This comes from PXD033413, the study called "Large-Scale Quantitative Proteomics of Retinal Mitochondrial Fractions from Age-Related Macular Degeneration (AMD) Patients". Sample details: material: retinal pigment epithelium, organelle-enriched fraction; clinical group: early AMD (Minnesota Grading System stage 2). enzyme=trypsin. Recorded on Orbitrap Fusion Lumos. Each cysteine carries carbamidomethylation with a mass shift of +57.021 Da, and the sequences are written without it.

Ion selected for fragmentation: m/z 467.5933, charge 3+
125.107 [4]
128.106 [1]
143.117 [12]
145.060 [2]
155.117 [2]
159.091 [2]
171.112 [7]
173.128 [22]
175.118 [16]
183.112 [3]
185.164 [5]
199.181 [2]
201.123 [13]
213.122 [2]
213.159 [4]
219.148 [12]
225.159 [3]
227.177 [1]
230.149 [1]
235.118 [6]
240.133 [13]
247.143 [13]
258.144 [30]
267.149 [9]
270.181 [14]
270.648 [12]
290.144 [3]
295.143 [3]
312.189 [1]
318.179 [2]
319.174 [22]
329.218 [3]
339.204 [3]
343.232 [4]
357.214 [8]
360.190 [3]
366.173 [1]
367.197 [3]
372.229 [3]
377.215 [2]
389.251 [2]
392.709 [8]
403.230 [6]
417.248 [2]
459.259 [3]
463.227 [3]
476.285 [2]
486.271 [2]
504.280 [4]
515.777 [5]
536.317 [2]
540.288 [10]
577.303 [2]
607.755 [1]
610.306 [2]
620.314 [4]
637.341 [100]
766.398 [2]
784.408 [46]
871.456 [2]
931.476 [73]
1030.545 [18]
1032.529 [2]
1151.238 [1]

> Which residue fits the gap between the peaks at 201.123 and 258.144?
The observed gap, 57.021, agrees with the residue mass of glycine (G), 57.021.

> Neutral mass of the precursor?
The expression (m/z − 1.00728) × 3 evaluates to 1399.758 Da.

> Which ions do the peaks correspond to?
175.118 → y1 +R
290.144 → y2 +D
403.230 → y3 +L
540.288 → y4 +H
270.648 → y4++
637.341 → y5 +P
319.174 → y5++
784.408 → y6 +F
392.709 → y6++
931.476 → y7 +F
1030.545 → y8 +V
515.777 → y8++
201.123 → b2 +LS
258.144 → b3 +G
620.314 → y5-NH3
766.398 → y6-H2O
183.112 → b2-H2O
240.133 → b3-H2O
173.128 → a2
230.149 → a3
143.117 → internal-GL-CO
145.060 → internal-SG
171.112 → internal-GL
185.164 → internal-LV-CO
213.159 → internal-LV
219.148 → internal-VF-CO
235.118 → internal-PH
247.143 → internal-VF
267.149 → internal-FF-CO
270.181 → internal-GLV
295.143 → internal-FF
357.214 → internal-SGLV
417.248 → internal-GLVF
463.227 → internal-PHLD

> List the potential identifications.
LSGLVFFPHLDR, probability 99%

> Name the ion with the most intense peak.
It is y5 at m/z 637.341: the last 5 residues (PHLDR), charge 1+.